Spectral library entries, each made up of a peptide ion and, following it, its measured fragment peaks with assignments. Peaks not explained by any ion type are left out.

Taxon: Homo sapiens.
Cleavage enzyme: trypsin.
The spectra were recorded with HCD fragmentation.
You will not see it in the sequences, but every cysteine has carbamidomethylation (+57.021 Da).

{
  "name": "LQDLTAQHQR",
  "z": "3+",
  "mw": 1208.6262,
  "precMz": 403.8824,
  "Mz": [101.071, 110.071, 112.087, 145.096, 155.081, 158.092, 173.092, 175.119, 201.123, 220.621, 225.123, 229.118, 242.149, 244.092, 284.651, 303.177, 312.155, 320.168, 330.164, 340.150, 357.176, 361.687, 362.179, 370.692, 418.230, 427.234, 440.235, 475.743, 476.233, 484.747, 539.774, 540.266, 548.777, 551.265, 568.293, 622.306, 639.330, 723.347, 740.379, 853.456],
  "relInt": [11, 19, 5, 3, 5, 10, 3, 97, 100, 4, 20, 52, 34, 19, 4, 30, 15, 15, 11, 3, 10, 4, 12, 51, 3, 21, 46, 9, 4, 51, 29, 80, 10, 4, 41, 3, 49, 4, 65, 8],
  "annotation": ["imm. Q", "imm. H", "imm. R-NH3", "internal TA-CO", "internal TA-H2O", "y1-NH3", "internal TA", "y1", "internal DL-CO", "y3++", "b2-NH3", "internal DL", "b2", "internal QD", "y4++", "y2", "internal DLT-H2O", "y5++", "internal DLT", "b3-NH3", "b3", "y6-H2O++", "y6-NH3++", "y6++", "y7-H2O++", "y7++", "y3", "y8-H2O++", "y8-NH3++", "y8++", "y9-H2O++", "y9-NH3++", "y9++", "y4-NH3", "y4", "y5-NH3", "y5", "y6-NH3", "y6", "y7"]
}
Reliability: near certain

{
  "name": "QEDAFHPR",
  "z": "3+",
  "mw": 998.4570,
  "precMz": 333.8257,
  "Mz": [101.071, 102.055, 110.071, 112.087, 120.081, 157.108, 158.092, 159.076, 175.118, 187.071, 205.118, 240.096, 241.081, 254.159, 255.143, 257.139, 272.171, 278.652, 285.133, 314.171, 327.822, 355.125, 356.106, 362.679, 371.684, 409.229, 426.161, 427.145, 427.200, 556.298, 573.227, 627.336, 742.359],
  "relInt": [8, 11, 90, 4, 51, 3, 4, 11, 37, 4, 28, 3, 12, 3, 6, 3, 100, 15, 10, 12, 18, 7, 8, 3, 18, 36, 16, 4, 11, 18, 12, 4, 2],
  "annotation": ["a1", "imm. E", "imm. H", "imm. R-NH3", "imm. F", "y1-H2O", "y1-NH3", "internal DA-CO", "y1", "internal DA", "y3++", "b2-H2O", "b2-NH3", "y2-H2O", "y2-NH3", "internal FH-CO", "y2", "y4++", "internal FH", "y5++", "precursor-H2O+++", "b3-H2O", "b3-NH3", "y6-H2O++", "y6++", "y3", "b4-H2O", "b4-NH3", "y7-H2O++", "y4", "b5-H2O", "y5", "y6"]
}
Reliability: near certain

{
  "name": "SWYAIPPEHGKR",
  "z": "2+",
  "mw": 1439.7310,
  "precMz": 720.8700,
  "Mz": [110.072, 136.076, 175.119, 235.109, 246.123, 274.119, 419.173, 437.181, 480.226, 490.207, 497.294, 508.218, 593.307, 621.302, 646.334, 723.388, 820.442, 933.525],
  "relInt": [4, 3, 4, 3, 5, 18, 4, 22, 3, 14, 5, 44, 8, 8, 1, 2, 100, 7],
  "annotation": ["imm. H", "imm. Y", "y1", "internal YA", "a2", "b2", "b3-H2O", "b3", "a4", "b4-H2O", "y4", "b4", "a5", "b5", "internal PPEHGK", "y6", "y7", "y8"]
}
Reliability: near certain